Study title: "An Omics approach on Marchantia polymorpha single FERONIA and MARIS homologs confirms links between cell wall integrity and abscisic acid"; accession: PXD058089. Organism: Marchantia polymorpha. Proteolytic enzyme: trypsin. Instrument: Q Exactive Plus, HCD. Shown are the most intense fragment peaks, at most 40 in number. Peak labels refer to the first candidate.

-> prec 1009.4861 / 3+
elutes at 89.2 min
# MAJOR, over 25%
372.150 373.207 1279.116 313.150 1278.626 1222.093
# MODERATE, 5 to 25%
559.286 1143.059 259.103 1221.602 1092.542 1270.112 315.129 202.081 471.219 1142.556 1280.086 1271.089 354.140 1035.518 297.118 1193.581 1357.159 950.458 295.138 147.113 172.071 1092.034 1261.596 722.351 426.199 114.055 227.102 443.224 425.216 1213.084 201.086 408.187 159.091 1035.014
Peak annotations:
- 147.113: y1
- 373.207: y3
- 559.286: y4
- 722.351: y5
- 1035.014: y17^2+
- 1092.034: y18^2+
- 1142.556: y19^2+
- 1221.602: y21^2+
- 114.055: b1
- 201.086: b2
- 315.129: b3
- 372.150: b4
- 471.219: b5
- 1213.084: y21-17^2+
- 1270.112: y22-17^2+
- 297.118: b3-18
- 354.140: b4-18
- 443.224: a5
- 172.071: int(NG)
- 202.081: int(SN)
- 227.102: int(PE)
- 259.103: int(SNG)
- 159.091: W immonium
- 1035.518: y17^2+ M+1
- 1092.542: y18^2+ M+1
- 1143.059: y19^2+ M+1
- 1222.093: y21^2+ M+1
Candidates, best first:
1. (ac)-ASNGVNGTTNGLYEATNLDKELYWPEK, very strong
Mods: acetylation on the N-terminus | Theoretical neutral mass: 3025.4305 Da | Mass error: +2.0 ppm | Share of listed intensity explained: 69% | Bond coverage: 13 of 26 | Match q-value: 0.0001 | Source protein: NAD-dependent epimerase/dehydratase domain-containing protein (AXG93_464s1100, A0A176WQI7) | Position in protein: 2-28 | Protein's organism: Marchantia polymorpha | Observed mass: 3025.436 Da | Order not fixed by the main ion series: G7-T8, G11-L22, P25-E26